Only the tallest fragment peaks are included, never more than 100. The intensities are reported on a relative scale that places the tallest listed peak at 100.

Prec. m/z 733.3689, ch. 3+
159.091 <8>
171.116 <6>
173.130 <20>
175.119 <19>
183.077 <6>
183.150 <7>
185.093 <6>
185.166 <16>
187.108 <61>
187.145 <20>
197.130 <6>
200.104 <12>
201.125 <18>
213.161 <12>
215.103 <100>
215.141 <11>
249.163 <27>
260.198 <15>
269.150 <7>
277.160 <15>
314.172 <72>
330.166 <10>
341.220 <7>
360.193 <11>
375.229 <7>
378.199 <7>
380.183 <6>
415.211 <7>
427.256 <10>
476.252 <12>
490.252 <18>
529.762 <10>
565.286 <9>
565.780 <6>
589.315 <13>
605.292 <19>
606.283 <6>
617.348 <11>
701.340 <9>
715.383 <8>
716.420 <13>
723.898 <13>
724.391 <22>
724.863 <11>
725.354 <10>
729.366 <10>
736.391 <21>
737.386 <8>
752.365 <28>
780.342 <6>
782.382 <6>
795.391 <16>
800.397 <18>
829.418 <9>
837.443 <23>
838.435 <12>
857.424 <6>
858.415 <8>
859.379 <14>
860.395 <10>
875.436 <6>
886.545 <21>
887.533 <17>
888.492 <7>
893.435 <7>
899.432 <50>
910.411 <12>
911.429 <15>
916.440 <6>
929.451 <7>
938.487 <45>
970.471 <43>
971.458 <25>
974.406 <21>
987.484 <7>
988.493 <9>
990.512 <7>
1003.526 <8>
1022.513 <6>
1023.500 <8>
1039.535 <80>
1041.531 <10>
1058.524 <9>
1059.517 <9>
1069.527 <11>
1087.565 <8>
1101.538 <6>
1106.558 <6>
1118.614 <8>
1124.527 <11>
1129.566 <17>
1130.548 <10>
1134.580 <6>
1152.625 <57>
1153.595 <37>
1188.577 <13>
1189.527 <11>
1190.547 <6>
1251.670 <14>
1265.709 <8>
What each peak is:
y1 175.119
y4 476.252
y5 605.292
y6 752.365
y7 899.432
y8 970.471
y9 1069.527
b2 201.125
b3 330.166
b9 987.484
b10 1058.524
b10(2+) 529.762
b11 1129.566
b11(2+) 565.286
a2 173.130
ID: TVQ(deam)PKPDYGAAVAFFEETAR (good)
Modifications: deamidation on Q3 | Chemical formula: C100H148N24O32 | Precursor error: +7.1 ppm | Matched intensity: 18% | Bond coverage: 11 of 19 | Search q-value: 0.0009 | Protein's organism: Homo sapiens | Neutral mass: 2197.085 Da | Order taken from the database: T1-V2, P4-G9, E17-A19

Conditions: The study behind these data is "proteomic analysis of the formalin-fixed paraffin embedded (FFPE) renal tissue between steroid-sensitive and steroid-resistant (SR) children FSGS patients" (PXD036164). This one is from Homo sapiens. Sample details: material: kidney biopsy, formalin-fixed paraffin-embedded; clinical group: focal segmental glomerulosclerosis (children). Digestion: trypsin. Spectra from Q Exactive HF, fragmentation method HCD.